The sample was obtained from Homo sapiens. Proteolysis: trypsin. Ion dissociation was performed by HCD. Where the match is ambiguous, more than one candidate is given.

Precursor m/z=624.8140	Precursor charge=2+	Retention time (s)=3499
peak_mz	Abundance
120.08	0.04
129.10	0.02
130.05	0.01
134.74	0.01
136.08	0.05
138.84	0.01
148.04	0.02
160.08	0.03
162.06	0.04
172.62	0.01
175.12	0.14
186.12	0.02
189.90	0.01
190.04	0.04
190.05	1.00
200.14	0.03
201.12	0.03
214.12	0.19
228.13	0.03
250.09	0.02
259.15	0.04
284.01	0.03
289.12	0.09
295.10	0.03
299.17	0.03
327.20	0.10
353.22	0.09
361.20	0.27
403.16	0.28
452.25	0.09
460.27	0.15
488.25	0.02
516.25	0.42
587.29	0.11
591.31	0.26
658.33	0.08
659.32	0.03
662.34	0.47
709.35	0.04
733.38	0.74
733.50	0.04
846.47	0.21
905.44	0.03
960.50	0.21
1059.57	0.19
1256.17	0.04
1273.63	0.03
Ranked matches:
1. (+42.01)-M(+15.99)VNLAAMVWR [secure]
Mods: acetylation on the N-terminus and oxidation on M1
Chemical formula: C55H89N15O14S2
Intensity explained: 88%
Protein: SREBP regulating gene protein (SPRING1, Q9H741)
Position in protein: 1-10
Species: Homo sapiens
Order taken from the database: none
Ion assignments: 175.12 = y1 +R; 361.20 = y2 +W; 460.27 = y3 +V; 591.31 = y4 +M; 662.34 = y5 +A; 733.38 = y6 +A; 846.47 = y7 +L; 960.50 = y8 +N; 1059.57 = y9 +V; 190.05 = b1 +(+42.01)-M(+15.99); 289.12 = b2 +V; 403.16 = b3 +N; 516.25 = b4 +L; 587.29 = b5 +A; 658.33 = b6 +A; 452.25 = b4-CH4SO; 162.06 = a1; 186.12 = int. VN-CO; 200.14 = int. NL-CO; 214.12 = int. VN; 228.13 = int. NL; 299.17 = int. NLA; 327.20 = int. VNL